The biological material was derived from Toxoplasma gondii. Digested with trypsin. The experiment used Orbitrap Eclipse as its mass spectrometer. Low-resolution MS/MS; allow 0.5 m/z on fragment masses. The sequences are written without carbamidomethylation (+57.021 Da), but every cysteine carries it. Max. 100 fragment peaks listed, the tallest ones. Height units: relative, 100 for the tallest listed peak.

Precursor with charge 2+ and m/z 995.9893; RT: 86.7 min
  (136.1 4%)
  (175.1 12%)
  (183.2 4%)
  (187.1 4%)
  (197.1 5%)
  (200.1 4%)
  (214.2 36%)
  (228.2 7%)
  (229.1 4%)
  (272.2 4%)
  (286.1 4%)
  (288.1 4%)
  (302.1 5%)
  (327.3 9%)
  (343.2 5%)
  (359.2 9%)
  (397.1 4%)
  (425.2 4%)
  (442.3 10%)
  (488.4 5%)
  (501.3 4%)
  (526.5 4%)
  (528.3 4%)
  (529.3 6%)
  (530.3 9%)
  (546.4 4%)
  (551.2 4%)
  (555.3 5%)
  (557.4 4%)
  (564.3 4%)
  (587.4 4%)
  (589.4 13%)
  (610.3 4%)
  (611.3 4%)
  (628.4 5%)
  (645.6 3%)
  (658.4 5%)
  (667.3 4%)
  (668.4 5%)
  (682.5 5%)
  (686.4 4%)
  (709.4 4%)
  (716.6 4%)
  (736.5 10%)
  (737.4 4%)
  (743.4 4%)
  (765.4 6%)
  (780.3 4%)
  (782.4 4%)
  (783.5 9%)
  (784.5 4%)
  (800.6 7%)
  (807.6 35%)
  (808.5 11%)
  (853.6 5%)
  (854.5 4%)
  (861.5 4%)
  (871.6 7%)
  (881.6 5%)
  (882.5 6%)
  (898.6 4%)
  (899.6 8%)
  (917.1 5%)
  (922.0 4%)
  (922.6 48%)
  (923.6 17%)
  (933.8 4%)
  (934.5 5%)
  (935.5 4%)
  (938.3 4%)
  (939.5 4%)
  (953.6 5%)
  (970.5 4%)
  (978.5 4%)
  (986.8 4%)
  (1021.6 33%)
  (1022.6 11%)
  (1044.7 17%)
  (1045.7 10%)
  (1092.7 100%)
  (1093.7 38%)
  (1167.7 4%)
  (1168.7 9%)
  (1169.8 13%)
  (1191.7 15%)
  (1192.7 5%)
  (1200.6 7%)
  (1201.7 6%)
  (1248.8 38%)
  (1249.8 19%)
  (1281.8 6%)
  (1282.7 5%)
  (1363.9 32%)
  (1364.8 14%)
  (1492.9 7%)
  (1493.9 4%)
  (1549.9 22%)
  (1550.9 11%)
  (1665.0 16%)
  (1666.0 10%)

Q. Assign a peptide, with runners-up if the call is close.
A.
  VNLDGEDGVAVDAFTEAIR	almost certain, 99%

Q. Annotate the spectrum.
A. y10 at 1092.7, y8 at 922.6, y10 M+1 at 1093.7, y12 at 1248.8, b2 at 214.2, y7 at 807.6, y9 at 1021.6, y13 at 1363.9, y15 at 1549.9, y12 M+1 at 1249.8, y8 M+1 at 923.6, y16 at 1665.0, y11 at 1191.7, y13 M+1 at 1364.8, y5 at 589.4, y1 at 175.1, y9 M+1 at 1022.6, y15 M+1 at 1550.9, y7 M+1 at 808.5, y16 M+1 at 1666.0, b4 at 442.3, y6 at 736.5, y3 at 359.2, b8-NH3 at 783.5, b3 at 327.3, b9 at 899.6, a9 at 871.6, b8 at 800.6, y14 at 1492.9, b9-NH3 at 882.5, b2-NH3 at 197.1, b10-NH3 at 953.6, b6 at 628.4, y11 M+1 at 1192.7, b9-H2O at 881.6, y4 at 488.4, y13++ at 682.5, b12-NH3 at 1167.7, y14 M+1 at 1493.9, b8-H2O at 782.4, b6-NH3 at 611.3, b6-H2O at 610.3, b4-NH3 at 425.2, b7 at 743.4, b8-NH3 M+1 at 784.5, b10 at 970.5, y6 M+1 at 737.4

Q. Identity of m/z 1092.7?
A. The identity of the m/z 1092.7 peak is y10: the last 10 residues (AVDAFTEAIR), charge 1+.

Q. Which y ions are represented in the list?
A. y1, y3, y4, y5, y6, y7, y8, y9, y10, y11, y12, y13, y14, y15 and y16.

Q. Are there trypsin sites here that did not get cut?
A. None.